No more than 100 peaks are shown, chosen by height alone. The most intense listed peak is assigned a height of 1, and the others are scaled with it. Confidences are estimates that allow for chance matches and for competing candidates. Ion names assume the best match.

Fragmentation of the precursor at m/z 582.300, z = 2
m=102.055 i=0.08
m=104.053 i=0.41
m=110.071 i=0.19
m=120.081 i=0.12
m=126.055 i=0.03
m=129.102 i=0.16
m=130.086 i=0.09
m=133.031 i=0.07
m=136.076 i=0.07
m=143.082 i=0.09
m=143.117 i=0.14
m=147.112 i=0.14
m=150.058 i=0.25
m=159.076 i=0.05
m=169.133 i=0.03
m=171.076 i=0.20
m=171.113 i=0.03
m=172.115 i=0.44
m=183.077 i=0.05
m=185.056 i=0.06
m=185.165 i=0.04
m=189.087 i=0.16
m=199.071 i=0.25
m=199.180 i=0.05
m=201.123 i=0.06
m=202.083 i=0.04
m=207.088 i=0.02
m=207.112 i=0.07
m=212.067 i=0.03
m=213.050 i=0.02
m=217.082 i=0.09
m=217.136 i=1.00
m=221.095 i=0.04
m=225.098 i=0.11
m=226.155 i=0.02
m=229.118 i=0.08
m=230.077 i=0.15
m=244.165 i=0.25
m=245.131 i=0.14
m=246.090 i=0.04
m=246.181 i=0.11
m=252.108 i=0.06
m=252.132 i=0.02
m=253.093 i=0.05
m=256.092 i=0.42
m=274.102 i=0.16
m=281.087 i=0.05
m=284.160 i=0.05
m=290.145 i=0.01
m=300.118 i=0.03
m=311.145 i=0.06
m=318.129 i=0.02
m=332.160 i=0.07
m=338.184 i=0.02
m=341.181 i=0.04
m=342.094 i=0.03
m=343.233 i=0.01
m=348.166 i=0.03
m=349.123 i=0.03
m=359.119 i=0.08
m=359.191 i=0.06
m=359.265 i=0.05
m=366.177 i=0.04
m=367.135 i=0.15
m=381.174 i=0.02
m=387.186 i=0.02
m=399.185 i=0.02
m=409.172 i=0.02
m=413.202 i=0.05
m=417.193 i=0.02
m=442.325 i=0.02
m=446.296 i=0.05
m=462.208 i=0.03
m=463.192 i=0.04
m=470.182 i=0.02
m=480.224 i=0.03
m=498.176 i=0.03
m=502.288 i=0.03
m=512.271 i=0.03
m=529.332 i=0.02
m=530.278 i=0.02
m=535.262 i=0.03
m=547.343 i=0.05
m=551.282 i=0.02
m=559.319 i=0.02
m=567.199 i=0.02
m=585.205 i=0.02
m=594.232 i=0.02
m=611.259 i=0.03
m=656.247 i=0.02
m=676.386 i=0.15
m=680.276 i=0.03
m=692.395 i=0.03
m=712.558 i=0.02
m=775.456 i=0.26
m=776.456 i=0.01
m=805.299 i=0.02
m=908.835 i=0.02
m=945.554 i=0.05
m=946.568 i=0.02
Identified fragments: 147.112 y1, 244.165 y2, 343.233 y3, 529.332 y5, 692.395 y6, 230.077 b2, 359.119 b3, 129.102 y1-H2O, 130.086 y1-NH3, 226.155 y2-H2O, 212.067 b2-H2O, 213.050 b2-NH3, 342.094 b3-NH3, 202.083 a2, 102.055 Imm-E, 136.076 Imm-Y
Assignment: DNEIYSVVPK (90%)
Modifications: none | Calculated mass: 1162.5870 Da | Share of listed intensity explained: 15% | Bond coverage: 7 of 9 | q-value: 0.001

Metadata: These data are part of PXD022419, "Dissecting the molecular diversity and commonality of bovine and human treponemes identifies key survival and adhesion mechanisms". Enzyme used for proteolysis: trypsin. Instrument for these spectra: Q Exactive.